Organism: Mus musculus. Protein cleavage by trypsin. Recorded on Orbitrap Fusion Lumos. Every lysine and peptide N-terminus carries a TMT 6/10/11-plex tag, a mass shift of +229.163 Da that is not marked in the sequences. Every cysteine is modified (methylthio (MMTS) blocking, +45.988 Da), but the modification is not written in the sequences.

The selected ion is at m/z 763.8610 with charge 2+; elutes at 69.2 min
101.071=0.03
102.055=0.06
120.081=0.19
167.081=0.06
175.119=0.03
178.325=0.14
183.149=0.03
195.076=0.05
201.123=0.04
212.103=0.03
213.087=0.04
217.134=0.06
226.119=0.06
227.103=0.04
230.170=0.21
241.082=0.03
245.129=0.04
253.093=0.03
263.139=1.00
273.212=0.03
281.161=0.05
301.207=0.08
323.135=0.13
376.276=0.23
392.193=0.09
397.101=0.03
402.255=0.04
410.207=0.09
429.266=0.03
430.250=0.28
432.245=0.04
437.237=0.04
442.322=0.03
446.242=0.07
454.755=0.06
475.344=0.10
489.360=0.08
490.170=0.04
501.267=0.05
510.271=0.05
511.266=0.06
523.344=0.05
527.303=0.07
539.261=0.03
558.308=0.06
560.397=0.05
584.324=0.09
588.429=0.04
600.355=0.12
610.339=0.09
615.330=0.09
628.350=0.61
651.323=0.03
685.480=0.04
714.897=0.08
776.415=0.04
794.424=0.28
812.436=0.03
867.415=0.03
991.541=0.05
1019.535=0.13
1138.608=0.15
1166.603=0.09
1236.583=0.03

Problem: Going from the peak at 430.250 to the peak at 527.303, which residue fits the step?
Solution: Gap of 97.053 observed, consistent with residue mass 97.053 for proline (P).

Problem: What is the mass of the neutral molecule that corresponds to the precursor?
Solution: 1525.707 Da, obtained as 2 × (m/z − 1.00728).

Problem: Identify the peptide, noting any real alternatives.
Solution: AEPTPS[Phospho]PQFPF - 99%

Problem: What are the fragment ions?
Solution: 263.139 [y2]; 628.350 [b4]; 430.250 [b2]; 794.424 [b6-98]; 230.170 [tag ion]; 120.081 [F immonium]; 1019.535 [b8-98]; 600.355 [a4]; 610.339 [b4-18]; 1166.603 [b9-98]; 410.207 [y3]; 301.207 [b1]; 527.303 [b3]; 226.119 [int(PQ)]; 102.055 [E immonium]; 402.255 [a2]; 245.129 [y2-18]; 490.170 [int(PS[Phospho]PQ)]; 227.103 [int(EP)]; 273.212 [a1]; 101.071 [Q immonium]

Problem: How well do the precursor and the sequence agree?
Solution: The mass error is +1.1 ppm, as the calculated m/z is 763.8601.

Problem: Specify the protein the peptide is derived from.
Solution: Titin (Ttn, A2ASS6), residues 874 to 884.

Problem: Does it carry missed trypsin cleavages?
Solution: The peptide contains none.

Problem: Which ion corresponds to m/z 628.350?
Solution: The identity of the m/z 628.350 peak is b4: the first 4 residues (AEPT), charge 1+.